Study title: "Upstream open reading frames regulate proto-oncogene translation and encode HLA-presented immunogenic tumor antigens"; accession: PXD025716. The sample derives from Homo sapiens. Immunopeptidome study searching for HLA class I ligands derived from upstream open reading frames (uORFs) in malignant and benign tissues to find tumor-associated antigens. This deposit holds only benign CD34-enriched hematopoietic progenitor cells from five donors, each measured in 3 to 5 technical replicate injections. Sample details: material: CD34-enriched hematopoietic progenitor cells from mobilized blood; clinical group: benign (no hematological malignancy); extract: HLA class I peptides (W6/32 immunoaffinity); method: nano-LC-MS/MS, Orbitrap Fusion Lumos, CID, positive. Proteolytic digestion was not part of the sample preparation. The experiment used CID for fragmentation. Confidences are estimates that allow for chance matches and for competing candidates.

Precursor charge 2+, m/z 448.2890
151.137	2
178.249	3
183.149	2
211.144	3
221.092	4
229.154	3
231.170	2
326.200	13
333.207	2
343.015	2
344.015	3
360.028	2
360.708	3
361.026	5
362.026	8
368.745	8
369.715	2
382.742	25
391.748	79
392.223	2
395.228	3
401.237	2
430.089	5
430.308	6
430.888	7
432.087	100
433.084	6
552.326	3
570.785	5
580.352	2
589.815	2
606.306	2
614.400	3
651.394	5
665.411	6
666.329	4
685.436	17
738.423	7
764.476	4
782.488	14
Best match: IPANRIVL
Assignment confidence: 99%
Chemical formula: C41H74N12O10 | Calculated monoisotopic mass: 894.5651 Da | Error: -1.8 ppm | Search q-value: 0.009 | Protein match: Acyl-protein thioesterase 2 (LYPLA2, O95372) | Position in protein: 111-118 | Order not shown by the fragments: N4-R5
Ions assigned:
183.149	a2
211.144	b2
231.170	y2
333.207	b6^2+
382.742	b7^2+
391.748	y7^2+
552.326	b5
614.400	y5
651.394	internal PANRIV
665.411	b6
685.436	y6
764.476	b7
782.488	y7